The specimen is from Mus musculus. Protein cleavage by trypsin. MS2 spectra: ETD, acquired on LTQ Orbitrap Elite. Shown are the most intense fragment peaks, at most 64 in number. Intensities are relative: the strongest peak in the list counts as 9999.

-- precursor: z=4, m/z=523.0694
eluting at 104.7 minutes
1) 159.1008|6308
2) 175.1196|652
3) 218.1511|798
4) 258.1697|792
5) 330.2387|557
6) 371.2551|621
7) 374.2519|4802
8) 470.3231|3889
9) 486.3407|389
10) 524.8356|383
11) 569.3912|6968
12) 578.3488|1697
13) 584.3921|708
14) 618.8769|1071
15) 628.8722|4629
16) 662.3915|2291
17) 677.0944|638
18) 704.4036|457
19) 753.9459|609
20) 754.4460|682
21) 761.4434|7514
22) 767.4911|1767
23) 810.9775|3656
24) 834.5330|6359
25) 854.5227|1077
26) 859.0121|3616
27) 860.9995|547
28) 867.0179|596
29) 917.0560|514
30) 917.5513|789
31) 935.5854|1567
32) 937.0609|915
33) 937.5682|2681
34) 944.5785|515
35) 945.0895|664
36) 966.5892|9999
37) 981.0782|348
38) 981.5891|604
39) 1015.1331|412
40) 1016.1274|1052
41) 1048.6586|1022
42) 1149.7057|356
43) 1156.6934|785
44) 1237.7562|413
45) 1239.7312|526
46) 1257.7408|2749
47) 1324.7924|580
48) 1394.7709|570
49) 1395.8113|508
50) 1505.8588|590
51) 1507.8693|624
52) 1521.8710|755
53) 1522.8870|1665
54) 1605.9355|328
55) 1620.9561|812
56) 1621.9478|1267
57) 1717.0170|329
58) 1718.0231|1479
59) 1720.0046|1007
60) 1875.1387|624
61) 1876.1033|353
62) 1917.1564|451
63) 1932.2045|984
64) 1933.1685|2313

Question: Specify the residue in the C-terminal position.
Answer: R (arginine).

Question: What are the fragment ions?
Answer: z1 = 159.10, y1 = 175.12, c2 = 218.15, z2 = 258.17, z3 = 371.26, c3 = 374.25, z4 = 470.32, y4 = 486.34, c9++ = 524.84, z5 = 569.39, z11++ = 578.35, c5 = 584.39, c11++ = 618.88, z12++ = 628.87, c12++ = 662.39, z14++ = 753.95, z14++ isotope = 754.45, c14++ = 761.44, z7 = 767.49, c15++ = 810.98, c7 = 834.53, z8 = 854.52, z16++ = 859.01, c17++ = 917.06, c17++ isotope = 917.55, c8 = 935.59, z17++ = 937.06, c18++ = 966.59, c9 = 1048.66, c10 = 1149.71, z11+H = 1156.69, z12+H = 1257.74, c14 = 1521.87, c15 = 1620.96, c15 isotope = 1621.95, z16 = 1717.02, z16+H = 1718.02, c16 = 1720.00

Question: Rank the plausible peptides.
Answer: LSRLPLHTLTSSTPVVLVR, probability 99%